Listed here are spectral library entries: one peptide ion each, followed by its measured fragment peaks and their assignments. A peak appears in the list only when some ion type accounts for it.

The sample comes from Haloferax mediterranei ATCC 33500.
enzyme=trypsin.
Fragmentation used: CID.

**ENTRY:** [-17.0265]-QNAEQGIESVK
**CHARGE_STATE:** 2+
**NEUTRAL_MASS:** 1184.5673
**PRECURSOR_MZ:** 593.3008
mz | RelativeIntensity | label
87.056 | 191 | imm(N)
147.112 | 775 | y1
226.081 | 319 | b2
269.123 | 318 | a3
297.118 | 999 | b3
333.208 | 674 | y3
372.201 | 390 | y7-NH3^2
409.137 | 168 | b4-NH3
426.164 | 986 | b4
462.252 | 639 | y4
472.235 | 224 | y9-NH3^2
584.280 | 286 | prec-H2O^2
611.243 | 208 | b6
632.361 | 741 | y6
724.318 | 279 | b7
743.400 | 300 | y7-NH3
760.414 | 324 | y7
836.346 | 321 | b8-NH3
889.461 | 201 | y8
Probability correct: 0.90

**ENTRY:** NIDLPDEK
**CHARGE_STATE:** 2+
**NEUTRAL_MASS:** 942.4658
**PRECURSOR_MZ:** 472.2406
mz | RelativeIntensity | label
70.063 | 125 | imm(P)
84.079 | 106 | imm(K-NH3)
86.096 | 629 | imm(L/I)
88.038 | 283 | imm(D)
200.139 | 999 | a2
211.106 | 128 | b2-NH3
213.088 | 73 | int PD
228.133 | 632 | b2
276.159 | 162 | y2
342.131 | 103 | int PDE
343.161 | 134 | b3
415.214 | 143 | y7^2
488.239 | 258 | y4
601.328 | 71 | y5
716.342 | 660 | y6
Probability correct: 0.99

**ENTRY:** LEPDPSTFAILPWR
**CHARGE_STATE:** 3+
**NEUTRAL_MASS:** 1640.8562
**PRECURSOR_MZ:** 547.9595
mz | RelativeIntensity | label
70.065 | 49 | imm(P)
86.096 | 999 | imm(L/I)
120.080 | 598 | imm(F)
167.079 | 40 | int PS-H2O
175.119 | 74 | y1
185.091 | 53 | int PS
199.179 | 82 | int IL-CO
215.139 | 221 | a2
227.174 | 72 | int IL
229.628 | 49 | y3^2
243.134 | 419 | b2
286.173 | 86 | y4^2
361.196 | 85 | y2
441.218 | 43 | y3-NH3
458.250 | 415 | y3
571.331 | 223 | y4
594.322 | 42 | y10^2
617.326 | 50 | int PSTFAI
684.418 | 218 | y5
700.370 | 140 | y12^2
722.340 | 73 | b7-H2O
755.448 | 90 | y6
756.391 | 83 | y13-NH3^2
902.531 | 53 | y7
940.431 | 40 | b9-H2O
958.435 | 44 | b9
1003.589 | 47 | y8
1071.523 | 65 | b10
Probability correct: 0.99

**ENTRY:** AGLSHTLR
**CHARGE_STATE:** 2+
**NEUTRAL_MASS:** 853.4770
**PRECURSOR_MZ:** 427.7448
mz | RelativeIntensity | label
86.095 | 999 | imm(L/I)
263.661 | 119 | y4^2
298.169 | 127 | y5-H2O^2
329.180 | 126 | b4
363.717 | 251 | y6^2
389.244 | 130 | y3
392.221 | 162 | y7^2
419.238 | 245 | prec-NH3^2
526.313 | 113 | y4
613.331 | 388 | y5
Probability correct: 0.99